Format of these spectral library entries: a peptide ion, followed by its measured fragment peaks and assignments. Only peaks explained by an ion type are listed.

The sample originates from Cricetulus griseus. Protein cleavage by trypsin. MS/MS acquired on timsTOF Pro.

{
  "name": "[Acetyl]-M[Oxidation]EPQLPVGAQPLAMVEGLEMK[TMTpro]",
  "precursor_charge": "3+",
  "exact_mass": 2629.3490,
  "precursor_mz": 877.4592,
  "ms2": [[1240.675, 12, "y8"], [1010.549, 44, "y6"], [881.508, 82, "y5"], [824.482, 20, "y4"], [761.433, 15, "y11 2+"], [711.403, 67, "y3"], [657.288, 43, "b5"], [639.273, 11, "b5-H2O"], [582.354, 95, "y2"], [451.318, 43, "y1"], [319.097, 11, "b2"], [190.054, 100, "b1"], [101.072, 28, "Imm-Q"]]
}
ID confidence: 0.99

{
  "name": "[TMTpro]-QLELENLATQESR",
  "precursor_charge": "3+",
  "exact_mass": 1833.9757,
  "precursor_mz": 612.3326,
  "ms2": [[917.530, 6, "b5"], [900.461, 3, "y8-H2O"], [804.422, 9, "y7"], [788.490, 12, "b4"], [786.419, 3, "y7-H2O"], [691.337, 44, "y6"], [675.399, 100, "b3"], [647.406, 10, "a3"], [620.301, 30, "y5"], [602.294, 3, "y5-H2O"], [546.357, 32, "b2"], [518.361, 13, "a2"], [433.272, 43, "b1"], [400.222, 3, "int. NLAT"], [262.148, 4, "y2"], [175.119, 22, "y1"]]
}
ID confidence: 0.99

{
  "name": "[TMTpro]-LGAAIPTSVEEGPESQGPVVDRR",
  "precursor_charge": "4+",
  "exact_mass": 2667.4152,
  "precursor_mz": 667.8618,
  "ms2": [[1938.944, 95, "y18"], [1920.931, 25, "y18-H2O"], [1740.844, 51, "y16"], [1653.813, 8, "y15"], [1425.696, 21, "y13"], [1296.660, 23, "y12"], [1053.518, 3, "y20-NH3 2+"], [969.976, 3, "y18 2+"], [921.456, 6, "y17 2+"], [768.868, 10, "y14-H2O 2+"], [741.430, 5, "y6"], [730.475, 37, "b5"], [724.409, 5, "y6-NH3"], [702.477, 3, "a5"], [617.391, 100, "b4"], [611.813, 3, "y11-NH3 2+"], [546.355, 50, "b3"], [499.209, 4, "int. PESQG"], [475.318, 10, "b2"], [418.297, 8, "b1"], [390.300, 6, "a1"], [313.210, 9, "y2-H2O"], [187.105, 7, "int. SV"], [176.122, 4, "y1 13C"], [175.121, 26, "y1"], [112.086, 12, "Imm-R-NH3"]]
}
ID confidence: 0.99